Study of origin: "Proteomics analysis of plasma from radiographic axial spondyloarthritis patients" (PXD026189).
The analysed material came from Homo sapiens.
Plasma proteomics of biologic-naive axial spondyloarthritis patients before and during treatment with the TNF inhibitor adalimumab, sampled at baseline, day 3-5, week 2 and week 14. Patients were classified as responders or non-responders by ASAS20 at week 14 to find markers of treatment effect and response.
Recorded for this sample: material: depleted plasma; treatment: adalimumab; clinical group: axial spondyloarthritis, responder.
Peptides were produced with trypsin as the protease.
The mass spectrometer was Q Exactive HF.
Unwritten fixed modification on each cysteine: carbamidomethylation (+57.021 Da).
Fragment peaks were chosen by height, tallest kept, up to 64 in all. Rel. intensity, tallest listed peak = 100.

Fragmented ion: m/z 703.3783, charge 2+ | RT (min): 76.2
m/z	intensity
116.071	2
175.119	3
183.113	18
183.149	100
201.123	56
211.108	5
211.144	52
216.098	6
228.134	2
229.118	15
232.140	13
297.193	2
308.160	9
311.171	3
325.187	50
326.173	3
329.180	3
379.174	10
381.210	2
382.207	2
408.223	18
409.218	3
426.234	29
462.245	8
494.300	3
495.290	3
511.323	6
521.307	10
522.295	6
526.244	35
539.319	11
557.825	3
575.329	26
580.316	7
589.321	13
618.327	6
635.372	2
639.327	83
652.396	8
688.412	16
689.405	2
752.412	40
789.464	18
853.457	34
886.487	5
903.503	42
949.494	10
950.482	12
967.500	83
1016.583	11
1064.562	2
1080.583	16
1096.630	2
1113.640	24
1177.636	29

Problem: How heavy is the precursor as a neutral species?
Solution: With 1.00728 as the proton mass, (m/z − 1.00728) × 2 = 1404.742 Da.

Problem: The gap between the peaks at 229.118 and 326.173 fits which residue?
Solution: A residue mass of 97.053, that of proline (P), matches the observed gap of 97.055.

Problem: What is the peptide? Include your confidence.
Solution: {"EVPLNTIIFM[+15.9949]GR": "high"}

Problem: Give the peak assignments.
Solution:
y_1+	175.12
internal PL-CO	183.15
a_2+	201.12
b_2-H2O+	211.11
internal PL	211.14
internal NT	216.10
internal LN	228.13
b_2+	229.12
y_2+	232.14
b_3-H2O+	308.16
internal LNT-H2O	311.17
internal PLN	325.19
b_3+	326.17
internal LNT	329.18
y_3+	379.17
internal PLNT	426.23
y_4-CH4SO+	462.25
y_4+	526.24
internal PLNTI	539.32
y_5-CH4SO+	575.33
y_10-H2O++	580.32
y_10++	589.32
y_5+	639.33
internal PLNTII	652.40
y_6-CH4SO+	688.41
y_6+	752.41
y_7-CH4SO+	789.46
y_7+	853.46
y_8-CH4SO+	903.50
y_8-H2O+	949.49
y_8-NH3+	950.48
y_8+	967.50
y_9-CH4SO+	1016.58
y_9+	1080.58
y_10-CH4SO+	1113.64
y_10+	1177.64

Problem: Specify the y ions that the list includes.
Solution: y1, y2, y3, y4, y5, y6, y7, y8, y9 and y10.

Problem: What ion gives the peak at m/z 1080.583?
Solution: The m/z 1080.583 peak is y_9+, meaning the last 9 residues (LNTIIFMGR), charge 1+.